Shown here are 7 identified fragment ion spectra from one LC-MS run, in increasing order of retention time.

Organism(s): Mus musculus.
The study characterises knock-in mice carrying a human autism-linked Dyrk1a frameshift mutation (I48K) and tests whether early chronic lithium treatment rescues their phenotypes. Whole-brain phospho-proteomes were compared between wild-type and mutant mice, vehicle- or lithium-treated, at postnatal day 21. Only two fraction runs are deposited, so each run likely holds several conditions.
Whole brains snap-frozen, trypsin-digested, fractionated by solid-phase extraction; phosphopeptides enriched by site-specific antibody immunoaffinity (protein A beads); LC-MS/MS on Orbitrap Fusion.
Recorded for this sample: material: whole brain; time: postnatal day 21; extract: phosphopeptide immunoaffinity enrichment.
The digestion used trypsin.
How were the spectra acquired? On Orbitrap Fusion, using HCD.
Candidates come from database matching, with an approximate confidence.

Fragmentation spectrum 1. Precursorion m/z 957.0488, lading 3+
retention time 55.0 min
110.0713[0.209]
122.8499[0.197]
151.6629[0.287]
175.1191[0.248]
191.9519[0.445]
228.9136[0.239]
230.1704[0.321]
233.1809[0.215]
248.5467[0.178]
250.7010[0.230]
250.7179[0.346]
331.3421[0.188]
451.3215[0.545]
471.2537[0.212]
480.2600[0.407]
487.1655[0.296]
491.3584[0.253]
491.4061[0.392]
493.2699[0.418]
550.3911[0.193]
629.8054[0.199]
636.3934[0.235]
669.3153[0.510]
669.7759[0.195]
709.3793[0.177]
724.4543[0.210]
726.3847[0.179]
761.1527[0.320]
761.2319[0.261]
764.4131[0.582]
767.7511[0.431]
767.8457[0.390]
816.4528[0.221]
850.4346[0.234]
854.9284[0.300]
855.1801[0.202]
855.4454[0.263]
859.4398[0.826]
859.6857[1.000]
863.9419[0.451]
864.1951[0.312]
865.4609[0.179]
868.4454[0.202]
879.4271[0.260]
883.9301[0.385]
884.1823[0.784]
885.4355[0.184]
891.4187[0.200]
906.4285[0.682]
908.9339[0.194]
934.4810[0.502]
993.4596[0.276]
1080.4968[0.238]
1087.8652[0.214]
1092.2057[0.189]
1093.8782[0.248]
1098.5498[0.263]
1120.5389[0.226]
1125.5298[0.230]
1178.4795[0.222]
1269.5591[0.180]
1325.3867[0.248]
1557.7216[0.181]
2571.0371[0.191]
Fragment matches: imm(H) (110.0713), y(1) (175.1191), y(5) (669.3153), b(5) (764.4131), b(6) (865.4609), y(8)-H3PO4 (906.4285), b(7)-H3PO4 (934.4810), y(9)-H3PO4 (993.4596), y(10)-H3PO4 (1080.4968), y(10) (1178.4795)
Rank 1: (+304.21)-VSTGDTS(+79.97)PC(+57.02)GTEDSSPAS(+79.97)PMHER
Estimated confidence: 0.85
Not ruled out: something else (0.15)
Precursor mass error: -2.1 ppm
Explained intensity: 18%

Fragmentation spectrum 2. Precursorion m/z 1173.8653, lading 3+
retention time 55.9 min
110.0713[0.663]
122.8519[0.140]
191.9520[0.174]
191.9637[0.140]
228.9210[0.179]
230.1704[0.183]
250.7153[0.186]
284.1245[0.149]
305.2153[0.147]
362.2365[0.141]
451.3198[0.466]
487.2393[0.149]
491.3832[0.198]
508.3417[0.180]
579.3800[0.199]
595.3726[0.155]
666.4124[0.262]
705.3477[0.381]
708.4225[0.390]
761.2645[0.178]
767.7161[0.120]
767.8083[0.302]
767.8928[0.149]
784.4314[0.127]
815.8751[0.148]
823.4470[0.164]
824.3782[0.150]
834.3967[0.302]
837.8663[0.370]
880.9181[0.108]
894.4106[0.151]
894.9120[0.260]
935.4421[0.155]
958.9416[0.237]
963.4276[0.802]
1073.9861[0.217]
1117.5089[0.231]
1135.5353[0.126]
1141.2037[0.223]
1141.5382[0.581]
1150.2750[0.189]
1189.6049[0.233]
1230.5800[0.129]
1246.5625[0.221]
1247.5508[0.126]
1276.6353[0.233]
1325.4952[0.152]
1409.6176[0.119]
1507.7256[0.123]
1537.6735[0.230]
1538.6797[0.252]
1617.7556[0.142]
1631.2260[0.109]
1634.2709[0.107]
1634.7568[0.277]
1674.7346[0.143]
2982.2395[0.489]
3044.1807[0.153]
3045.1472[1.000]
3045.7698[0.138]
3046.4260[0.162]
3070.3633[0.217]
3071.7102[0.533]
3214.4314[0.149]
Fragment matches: imm(H) (110.0713), EPG internal (284.1245), cleaved tag (305.2153), b(1) (362.2365), y(1) (451.3198), y(2) (579.3800), b(6) (705.3477), y(3) (708.4225), y(4) (823.4470), b(7) (834.3967), b(14)²⁺ (837.8663), b(15)²⁺ (894.4106), b(15)²⁺ iso1 (894.9120), a(8) (935.4421), b(8) (963.4276), b(10) (1117.5089), p-H3PO4³⁺ (1141.2037), p-H3PO4³⁺ iso1 (1141.5382), y(8)-H3PO4 (1189.6049), b(11) (1246.5625), y(9)-H3PO4 (1276.6353), b(12) (1409.6176), b(13) (1537.6735), b(13) iso1 (1538.6797), b(14) (1674.7346)
Rank 1: (+304.21)-GGGGGDEEPGEYQHIQTESPES(+79.97)ADEQK(+304.21)
Estimated confidence: 0.85
Not ruled out: (+304.21)-GGGGGDEEPGEYQHIQTES(+79.97)PESADEQK(+304.21) (0.10)
Precursor mass error: +3.8 ppm
Explained intensity: 47%
Species: Mus musculus

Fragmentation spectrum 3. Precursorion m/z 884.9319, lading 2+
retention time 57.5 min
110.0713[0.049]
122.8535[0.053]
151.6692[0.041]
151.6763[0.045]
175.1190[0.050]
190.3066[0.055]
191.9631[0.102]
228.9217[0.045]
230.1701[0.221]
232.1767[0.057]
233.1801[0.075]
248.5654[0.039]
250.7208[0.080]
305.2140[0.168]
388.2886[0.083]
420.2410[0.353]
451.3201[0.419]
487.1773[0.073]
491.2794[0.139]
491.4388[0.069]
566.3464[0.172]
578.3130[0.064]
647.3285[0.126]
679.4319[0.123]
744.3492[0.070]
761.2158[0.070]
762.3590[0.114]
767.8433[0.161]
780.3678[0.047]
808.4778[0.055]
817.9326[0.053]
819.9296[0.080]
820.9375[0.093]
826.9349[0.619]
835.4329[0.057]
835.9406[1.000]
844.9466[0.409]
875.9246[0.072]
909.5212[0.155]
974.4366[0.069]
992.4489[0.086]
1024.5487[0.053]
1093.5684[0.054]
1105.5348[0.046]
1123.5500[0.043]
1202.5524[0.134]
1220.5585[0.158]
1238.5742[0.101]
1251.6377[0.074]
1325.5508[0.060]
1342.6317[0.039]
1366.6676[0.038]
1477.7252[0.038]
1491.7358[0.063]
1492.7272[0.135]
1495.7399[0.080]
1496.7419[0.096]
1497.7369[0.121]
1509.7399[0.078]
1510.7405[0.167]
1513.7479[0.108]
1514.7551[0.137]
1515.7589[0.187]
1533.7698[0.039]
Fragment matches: cleaved tag (305.2140), b(1) (420.2410), y(1) (451.3201), b(2) (491.2794), y(2) (566.3464), b(3) (578.3130), b(4)-H3PO4 (647.3285), y(3) (679.4319), b(5)-H3PO4 (762.3590), y(4) (808.4778), p-H3PO4²⁺ (835.9406), p-H2O²⁺ (875.9246), y(5) (909.5212), b(7)-H3PO4 (992.4489), y(6) (1024.5487), y(7)-H3PO4 (1093.5684), b(8)-H3PO4 (1105.5348), b(9)-H3PO4 (1220.5585), y(9)-H3PO4 (1251.6377)
Rank 1: (+304.21)-DASS(+79.97)DTELDK(+304.21)
Estimated confidence: 0.98
Precursor mass error: +3.8 ppm
Explained intensity: 43%
Species: Mus musculus

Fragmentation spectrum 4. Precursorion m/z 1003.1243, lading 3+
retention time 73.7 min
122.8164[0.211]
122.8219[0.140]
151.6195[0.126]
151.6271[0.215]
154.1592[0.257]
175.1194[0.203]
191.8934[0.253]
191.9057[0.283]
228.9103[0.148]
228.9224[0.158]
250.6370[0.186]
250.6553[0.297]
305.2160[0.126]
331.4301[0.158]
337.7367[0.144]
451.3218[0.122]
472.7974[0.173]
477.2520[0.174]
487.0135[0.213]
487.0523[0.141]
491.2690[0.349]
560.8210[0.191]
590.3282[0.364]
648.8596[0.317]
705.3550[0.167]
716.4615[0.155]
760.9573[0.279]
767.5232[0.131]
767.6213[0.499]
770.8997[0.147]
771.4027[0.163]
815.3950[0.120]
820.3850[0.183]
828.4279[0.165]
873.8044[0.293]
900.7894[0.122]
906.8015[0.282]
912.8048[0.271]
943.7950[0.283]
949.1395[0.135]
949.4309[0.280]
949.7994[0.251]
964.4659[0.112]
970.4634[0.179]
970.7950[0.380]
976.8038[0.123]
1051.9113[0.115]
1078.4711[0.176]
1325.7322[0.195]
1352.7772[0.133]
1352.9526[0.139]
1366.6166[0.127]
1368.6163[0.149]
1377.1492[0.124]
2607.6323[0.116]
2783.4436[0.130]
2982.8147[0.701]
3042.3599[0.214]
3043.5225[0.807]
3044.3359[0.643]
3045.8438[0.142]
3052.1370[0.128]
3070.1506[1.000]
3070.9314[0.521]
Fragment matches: y(1) (175.1194), cleaved tag (305.2160), b(5)²⁺ (472.7974), y(6) (590.3282), y(7) (705.3550), y(8) (820.3850), y(9) (949.4309), p-H3PO4³⁺ (970.4634), p-H3PO4³⁺ iso1 (970.7950), y(10) (1078.4711)
Rank 1: (+304.21)-RQILEM(+15.99)S(+79.97)AEEDNLEEDDTAVSGR
Estimated confidence: 0.90
Precursor mass error: +2.0 ppm
Explained intensity: 15%
Species: Mus musculus

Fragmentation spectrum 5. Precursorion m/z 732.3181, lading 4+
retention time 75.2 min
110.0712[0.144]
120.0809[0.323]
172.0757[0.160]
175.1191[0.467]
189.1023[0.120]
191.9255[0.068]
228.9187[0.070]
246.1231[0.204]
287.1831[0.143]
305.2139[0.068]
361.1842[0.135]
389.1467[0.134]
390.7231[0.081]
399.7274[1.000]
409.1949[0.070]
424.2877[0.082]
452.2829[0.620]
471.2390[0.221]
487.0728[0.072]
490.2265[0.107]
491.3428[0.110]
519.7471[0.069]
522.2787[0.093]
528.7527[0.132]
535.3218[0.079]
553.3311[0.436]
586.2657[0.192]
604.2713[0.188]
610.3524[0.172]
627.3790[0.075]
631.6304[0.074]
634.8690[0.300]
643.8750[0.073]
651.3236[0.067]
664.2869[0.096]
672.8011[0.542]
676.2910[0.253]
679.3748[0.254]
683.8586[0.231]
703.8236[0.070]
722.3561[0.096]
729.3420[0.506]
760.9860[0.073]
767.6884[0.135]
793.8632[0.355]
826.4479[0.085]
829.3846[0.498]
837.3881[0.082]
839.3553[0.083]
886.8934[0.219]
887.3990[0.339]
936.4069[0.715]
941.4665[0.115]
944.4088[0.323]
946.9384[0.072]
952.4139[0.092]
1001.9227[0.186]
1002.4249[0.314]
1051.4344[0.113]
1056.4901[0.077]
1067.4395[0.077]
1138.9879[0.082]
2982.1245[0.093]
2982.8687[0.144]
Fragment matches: imm(H) (110.0712), imm(F) (120.0809), y(1) (175.1191), cleaved tag (305.2139), y(3) (361.1842), HRD internal (409.1949), a(1) (424.2877), b(1) (452.2829), y(4) (490.2265), IHRD internal (522.2787), b(2)-H2O (535.3218), b(2) (553.3311), y(10)²⁺ (604.2713), b(3) (610.3524), b(14)³⁺ (664.2869), y(11)²⁺ (672.8011), y(6) (676.2910), b(4)-H3PO4 (679.3748), y(12)²⁺ (729.3420), y(13)²⁺ (793.8632), b(5)-H3PO4 (826.4479), y(14)²⁺ (829.3846), y(7) (839.3553), y(15)²⁺ (886.8934), y(15)²⁺ iso1 (887.3990), y(8) (936.4069), b(6)-H3PO4 (941.4665), y(16)²⁺ (944.4088), b(14)-H3PO4²⁺ (946.9384), y(17)²⁺ (1001.9227), y(17)²⁺ iso1 (1002.4249), y(9) (1051.4344), b(7)-H3PO4 (1056.4901)
Rank 1: (+304.21)-FTGS(+79.97)FDDDAEIHRDPYGEEADR
Estimated confidence: 0.99
Precursor mass error: +0.6 ppm
Explained intensity: 64%
Species: Mus musculus

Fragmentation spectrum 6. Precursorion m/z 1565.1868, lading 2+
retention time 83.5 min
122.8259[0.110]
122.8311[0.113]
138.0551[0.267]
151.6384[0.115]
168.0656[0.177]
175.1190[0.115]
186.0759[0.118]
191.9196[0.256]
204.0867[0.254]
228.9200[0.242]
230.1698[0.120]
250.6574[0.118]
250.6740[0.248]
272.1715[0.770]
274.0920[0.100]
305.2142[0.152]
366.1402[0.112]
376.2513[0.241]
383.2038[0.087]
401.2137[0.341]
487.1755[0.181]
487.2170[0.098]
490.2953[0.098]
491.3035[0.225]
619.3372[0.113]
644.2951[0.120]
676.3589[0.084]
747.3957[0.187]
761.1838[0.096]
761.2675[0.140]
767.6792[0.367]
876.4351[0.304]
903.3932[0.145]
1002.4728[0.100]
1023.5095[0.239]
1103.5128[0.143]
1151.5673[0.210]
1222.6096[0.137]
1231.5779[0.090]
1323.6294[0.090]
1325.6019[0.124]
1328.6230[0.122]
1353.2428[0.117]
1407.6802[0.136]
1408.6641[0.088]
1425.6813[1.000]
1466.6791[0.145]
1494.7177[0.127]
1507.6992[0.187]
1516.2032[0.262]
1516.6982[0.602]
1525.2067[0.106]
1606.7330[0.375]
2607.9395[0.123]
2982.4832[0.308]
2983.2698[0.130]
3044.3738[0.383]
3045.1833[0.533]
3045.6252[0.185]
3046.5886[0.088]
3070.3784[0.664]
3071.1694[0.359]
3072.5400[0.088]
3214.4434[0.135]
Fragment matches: y(1) (175.1190), y(2) (272.1715), cleaved tag (305.2142), b(1) (376.2513), y(3)-H2O (383.2038), y(3) (401.2137), b(2) (490.2953), b(3) (619.3372), y(5) (644.2951), b(4) (676.3589), b(5) (747.3957), b(6) (876.4351), y(7) (903.3932), y(8) (1002.4728), b(7) (1023.5095), y(9) (1103.5128), b(8) (1151.5673), b(9) (1222.6096), y(11) (1231.5779), y(12) (1328.6230), y(13)-H2O (1407.6802), y(13)-NH3 (1408.6641), y(13) (1425.6813), b(11) (1466.6791), y(14)-H3PO4 (1494.7177), p-H3PO4²⁺ (1516.2032), p-H3PO4²⁺ iso1 (1516.6982), b(13)-H3PO4 (1606.7330)
Rank 1: (+304.21)-ANEGAEFQAEDAS(+79.97)PPGATVC(+57.02)VQDEPR
Estimated confidence: 0.99
Precursor mass error: -4.1 ppm
Explained intensity: 48%
Species: Mus musculus

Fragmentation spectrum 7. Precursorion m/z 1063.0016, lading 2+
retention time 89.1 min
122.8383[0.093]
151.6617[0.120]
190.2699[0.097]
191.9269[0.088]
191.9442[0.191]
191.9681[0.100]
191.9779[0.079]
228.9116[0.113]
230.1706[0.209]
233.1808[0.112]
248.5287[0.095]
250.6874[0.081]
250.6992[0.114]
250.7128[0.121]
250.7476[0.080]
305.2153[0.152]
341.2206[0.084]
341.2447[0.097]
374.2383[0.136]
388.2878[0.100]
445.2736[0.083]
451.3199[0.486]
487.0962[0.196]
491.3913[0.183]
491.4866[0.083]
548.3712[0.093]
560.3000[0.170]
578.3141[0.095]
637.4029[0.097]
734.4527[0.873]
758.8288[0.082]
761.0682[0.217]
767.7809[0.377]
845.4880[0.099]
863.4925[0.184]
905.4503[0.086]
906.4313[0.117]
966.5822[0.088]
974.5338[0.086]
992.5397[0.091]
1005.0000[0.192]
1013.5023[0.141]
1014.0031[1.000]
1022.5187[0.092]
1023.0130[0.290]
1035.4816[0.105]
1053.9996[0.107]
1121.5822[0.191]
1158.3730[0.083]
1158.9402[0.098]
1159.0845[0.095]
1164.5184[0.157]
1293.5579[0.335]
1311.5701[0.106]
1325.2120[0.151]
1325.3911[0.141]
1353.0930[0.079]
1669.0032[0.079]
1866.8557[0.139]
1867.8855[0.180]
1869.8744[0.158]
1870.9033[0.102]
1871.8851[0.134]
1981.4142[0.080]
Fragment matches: cleaved tag (305.2153), b(2)-H3PO4 (445.2736), y(1) (451.3199), b(3)-H3PO4 (560.3000), y(2) (637.4029), y(3) (734.4527), y(4)-H2O (845.4880), y(4) (863.4925), b(6)-H3PO4 (906.4313), y(5)-H2O (974.5338), y(5) (992.5397), p-H3PO4²⁺ (1014.0031), b(7)-H3PO4 (1035.4816), p-H2O²⁺ (1053.9996), y(6) (1121.5822), b(8)-H3PO4 (1164.5184), b(9)-H3PO4 (1293.5579)
Rank 1: (+304.21)-S(+79.97)ADC(+57.02)SVEEEPWK(+304.21)
Estimated confidence: 0.95
Precursor mass error: +7.3 ppm
Explained intensity: 42%
Species: Mus musculus